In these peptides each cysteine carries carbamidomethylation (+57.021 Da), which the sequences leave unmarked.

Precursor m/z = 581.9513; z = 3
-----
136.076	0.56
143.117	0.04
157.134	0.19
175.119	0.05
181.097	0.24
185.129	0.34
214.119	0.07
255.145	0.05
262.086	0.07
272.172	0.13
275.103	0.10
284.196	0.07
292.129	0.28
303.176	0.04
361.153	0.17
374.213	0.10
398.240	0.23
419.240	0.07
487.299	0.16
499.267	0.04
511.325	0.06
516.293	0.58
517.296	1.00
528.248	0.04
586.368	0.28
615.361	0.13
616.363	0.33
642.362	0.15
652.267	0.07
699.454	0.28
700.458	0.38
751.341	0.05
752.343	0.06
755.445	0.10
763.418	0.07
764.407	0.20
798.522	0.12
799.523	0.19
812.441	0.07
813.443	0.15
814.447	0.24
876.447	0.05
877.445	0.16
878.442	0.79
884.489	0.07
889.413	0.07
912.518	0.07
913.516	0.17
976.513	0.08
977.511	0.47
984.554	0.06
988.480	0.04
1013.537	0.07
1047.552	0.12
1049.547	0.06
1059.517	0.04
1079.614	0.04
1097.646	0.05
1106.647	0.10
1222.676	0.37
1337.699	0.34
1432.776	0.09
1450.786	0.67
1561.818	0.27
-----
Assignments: 398.240 (y(4)), 642.362 (y(6)), 755.445 (y(7)), 884.489 (y(8)), 1013.537 (y(9)), 511.325 (y(5))
First choice: GAQGSMAQEEIMLPGPK 90%
Mods: none | Calculated mass: 1742.8331 Da | Error: -0.6 ppm | Intensity explained: 6% | Taxon: Trichoplusia ni

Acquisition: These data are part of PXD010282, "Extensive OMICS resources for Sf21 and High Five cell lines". Species listed for the study: Spodoptera frugiperda and Trichoplusia ni. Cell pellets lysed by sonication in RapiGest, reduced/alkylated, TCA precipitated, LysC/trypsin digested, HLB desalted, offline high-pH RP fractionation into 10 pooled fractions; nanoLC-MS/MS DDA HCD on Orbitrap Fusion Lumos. Sample conditions: strain: High Five; material: cells; extract: tryptic peptides, high pH reversed-phase prefractionated; method: MaxQuant Andromeda peak list, HCD FTMS. Protein digestion was performed with trypsin. The peak lists were processed by MaxQuant, which moves fragments of known charge to their 1+ m/z.